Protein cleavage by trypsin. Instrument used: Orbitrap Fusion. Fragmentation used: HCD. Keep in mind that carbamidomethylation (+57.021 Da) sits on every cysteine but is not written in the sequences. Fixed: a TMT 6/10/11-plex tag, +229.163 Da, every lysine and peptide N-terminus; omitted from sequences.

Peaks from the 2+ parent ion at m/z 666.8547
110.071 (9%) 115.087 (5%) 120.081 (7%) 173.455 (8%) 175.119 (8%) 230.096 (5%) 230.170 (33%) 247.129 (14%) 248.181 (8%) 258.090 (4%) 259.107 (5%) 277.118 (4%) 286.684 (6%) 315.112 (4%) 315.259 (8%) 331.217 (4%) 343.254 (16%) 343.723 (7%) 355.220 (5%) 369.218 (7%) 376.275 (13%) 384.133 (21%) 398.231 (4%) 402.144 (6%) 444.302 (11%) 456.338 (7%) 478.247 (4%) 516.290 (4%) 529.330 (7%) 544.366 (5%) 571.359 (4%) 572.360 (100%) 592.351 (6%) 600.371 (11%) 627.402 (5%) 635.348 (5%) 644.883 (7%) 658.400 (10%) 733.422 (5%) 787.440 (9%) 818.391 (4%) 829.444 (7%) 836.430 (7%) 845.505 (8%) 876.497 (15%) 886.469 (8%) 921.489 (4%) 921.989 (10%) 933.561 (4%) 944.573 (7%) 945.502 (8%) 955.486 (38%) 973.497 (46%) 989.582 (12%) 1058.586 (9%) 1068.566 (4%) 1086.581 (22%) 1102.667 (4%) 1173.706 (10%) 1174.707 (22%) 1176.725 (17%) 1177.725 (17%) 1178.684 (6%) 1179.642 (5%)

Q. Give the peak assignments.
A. cleaved tag = 230.170 | y2 = 247.129 | int(PCG) = 315.112 | b1 = 331.217 | int(PCGS) = 402.144 | b2 = 444.302 | a3 = 544.366 | b3 = 572.360 | b5 = 829.444 | b6 = 886.469 | a7 = 945.502 | b7-H2O = 955.486 | b7 = 973.497 | a8 = 1058.586 | b8-H2O = 1068.566 | b8 = 1086.581

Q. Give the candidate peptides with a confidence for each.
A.
  TIQPCGSIID (prob. 0.99)
Apparently also in the isolation window: LIGNLSEK, charge 2, m/z 666.42; its peaks: y1 = 376.275 | b2 = 456.338 | y3 = 592.351 | b4 = 627.402 | y6 = 876.497 | y7 = 989.582